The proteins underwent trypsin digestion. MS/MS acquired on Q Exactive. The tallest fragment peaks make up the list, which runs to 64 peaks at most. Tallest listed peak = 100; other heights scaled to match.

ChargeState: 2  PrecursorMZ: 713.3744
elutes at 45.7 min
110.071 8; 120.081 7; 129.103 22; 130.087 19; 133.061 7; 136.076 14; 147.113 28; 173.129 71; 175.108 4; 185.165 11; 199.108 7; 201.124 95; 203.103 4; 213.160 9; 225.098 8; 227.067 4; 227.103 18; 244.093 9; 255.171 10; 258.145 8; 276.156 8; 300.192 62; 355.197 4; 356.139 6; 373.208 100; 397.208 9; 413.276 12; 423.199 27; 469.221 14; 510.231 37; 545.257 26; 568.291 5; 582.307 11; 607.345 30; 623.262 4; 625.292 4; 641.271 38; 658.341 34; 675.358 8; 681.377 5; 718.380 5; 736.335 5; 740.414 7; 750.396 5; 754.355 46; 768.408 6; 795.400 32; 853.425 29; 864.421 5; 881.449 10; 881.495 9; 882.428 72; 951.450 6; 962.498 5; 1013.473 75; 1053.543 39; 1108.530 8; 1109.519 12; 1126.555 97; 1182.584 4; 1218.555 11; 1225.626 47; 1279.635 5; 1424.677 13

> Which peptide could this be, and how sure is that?
SLVLMSHLGDPEK, probability 0.99

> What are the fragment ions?
373.21 → y3
1126.56 → y10
201.12 → b2
1013.47 → y9
882.43 → y8
173.13 → a2
300.19 → b3
1225.63 → y11
1053.54 → b10
658.34 → y6
795.40 → y7
147.11 → y1
423.20 → internal-HLGD
545.26 → y5
129.10 → y1-H2O
130.09 → y1-NH3
227.10 → internal-PE
469.22 → internal-LMSH
413.28 → b4
185.17 → internal-LV-CO
213.16 → internal-LV
881.50 → b8
276.16 → y2
258.15 → y2-H2O
110.07 → immonium H
225.10 → internal-SH
740.41 → a7
199.11 → internal-PE-CO
768.41 → b7
356.14 → internal-MSH
750.40 → b7-H2O
1279.64 → b12
864.42 → y8-H2O
355.20 → y3-H2O